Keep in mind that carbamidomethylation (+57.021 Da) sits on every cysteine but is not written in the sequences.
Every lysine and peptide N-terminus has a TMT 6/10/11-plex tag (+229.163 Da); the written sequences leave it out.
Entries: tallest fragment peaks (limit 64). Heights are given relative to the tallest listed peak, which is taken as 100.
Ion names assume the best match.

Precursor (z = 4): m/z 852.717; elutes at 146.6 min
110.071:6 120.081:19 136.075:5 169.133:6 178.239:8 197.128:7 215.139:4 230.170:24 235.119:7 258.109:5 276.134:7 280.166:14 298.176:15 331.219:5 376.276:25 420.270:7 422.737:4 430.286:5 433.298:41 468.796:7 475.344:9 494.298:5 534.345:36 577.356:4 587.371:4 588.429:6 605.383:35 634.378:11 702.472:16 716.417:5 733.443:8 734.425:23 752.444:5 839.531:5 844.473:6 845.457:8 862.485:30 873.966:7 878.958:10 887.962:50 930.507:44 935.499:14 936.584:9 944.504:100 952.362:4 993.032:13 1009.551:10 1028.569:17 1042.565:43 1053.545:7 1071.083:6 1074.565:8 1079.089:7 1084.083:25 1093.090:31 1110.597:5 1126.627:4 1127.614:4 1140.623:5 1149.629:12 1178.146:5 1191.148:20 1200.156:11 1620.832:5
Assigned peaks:
ion	m/z
y1 +K	376.276
y2 +G	433.298
y3 +T	534.345
y4 +A	605.383
y5 +E	734.425
y7 +FQ	1009.551
y8 +T	1110.597
b1 +T	331.219
b2 +V	430.286
b3 +F	577.356
b4 +G	634.378
b5 +V	733.443
b6 +E	862.485
b8 +PD	1074.565
b15^2	887.962
b16^2 +I	944.504
b17^2 +P	993.032
b18^2 +V	1042.565
b19^2 +T	1093.090
b20^2 +L	1149.629
b21^2 +T	1200.156
y4-18	587.371
y5-18	716.417
y6-17	845.457
y6-18^2	422.737
b6-18	844.473
b15-18^2	878.958
b16-18^2	935.499
b19-18^2	1084.083
b20-18^2	1140.623
b21-18^2	1191.148
int(PV-28)	169.133
int(PV)	197.128
int(LT)	215.139
int(QE)	258.109
int(FQ)	276.134
int(SIP-18)	280.166
int(SIP)	298.176
imm. F	120.081
tag ion	230.170
Call: TVFGVEPDLTREGGSIPVTLTFQEATGK [0.99]
Chemical formula: C147[13C]8H249N35[15N]2O48 | Theoretical neutral mass: 3406.8390 Da | Intensity explained: 77% | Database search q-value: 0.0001 | Source protein: Cytosolic non-specific dipeptidase (CNDP2, A0ABI7X4T6) | Residues: 403-430 | Organism: Felis catus

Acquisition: Organism of origin: Felis catus. Conditions of this sample: material: kidney medulla. The sample was digested using trypsin. Recorded on Orbitrap Fusion Lumos.